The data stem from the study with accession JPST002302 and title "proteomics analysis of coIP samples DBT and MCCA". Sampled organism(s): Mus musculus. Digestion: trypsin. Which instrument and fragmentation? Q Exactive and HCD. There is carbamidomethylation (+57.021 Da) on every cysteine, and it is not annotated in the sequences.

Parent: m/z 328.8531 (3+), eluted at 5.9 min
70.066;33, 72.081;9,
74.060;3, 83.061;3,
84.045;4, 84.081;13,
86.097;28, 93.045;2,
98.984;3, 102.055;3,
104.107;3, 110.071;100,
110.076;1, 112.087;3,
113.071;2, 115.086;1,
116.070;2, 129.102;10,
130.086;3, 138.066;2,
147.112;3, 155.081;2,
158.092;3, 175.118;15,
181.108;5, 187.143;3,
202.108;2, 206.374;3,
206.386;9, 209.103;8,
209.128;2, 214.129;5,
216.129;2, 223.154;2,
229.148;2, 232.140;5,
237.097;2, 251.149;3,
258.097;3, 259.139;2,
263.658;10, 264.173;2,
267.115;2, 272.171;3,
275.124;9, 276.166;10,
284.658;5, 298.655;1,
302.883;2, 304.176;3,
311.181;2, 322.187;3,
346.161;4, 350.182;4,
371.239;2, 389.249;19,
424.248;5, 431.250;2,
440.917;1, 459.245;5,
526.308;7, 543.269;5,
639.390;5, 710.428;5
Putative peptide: HHALHLTR - near certain
Modified residues: none
Monoisotopic mass: 983.5413 Da
Error: -3.9 ppm
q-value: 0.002
Protein: Methylcrotonoyl-CoA carboxylase beta chain, mitochondrial (Mccc2, Q3ULD5)
Position in protein: 281-288
Taxon: Mus musculus
Observed mass: 983.537 Da
Stretches of unproven order: none
Peak labels: imm(T) at 74.060; imm(L/I) at 86.097; imm(H) at 110.071; imm(R-NH3) at 112.087; b2++ at 138.066; y1-NH3 at 158.092; y1 at 175.118; internal HA-CO at 181.108; internal HA at 209.103; internal LH-CO at 223.154; internal LH at 251.149; y2-NH3 at 259.139; y4++ at 263.658; b2 at 275.124; y2 at 276.166; b5++ at 298.655; internal HAL at 322.187; b3 at 346.161; y3-H2O at 371.239; y3 at 389.249; y7++ at 424.248; a4 at 431.250; b4 at 459.245; y4 at 526.308; y5 at 639.390; y6 at 710.428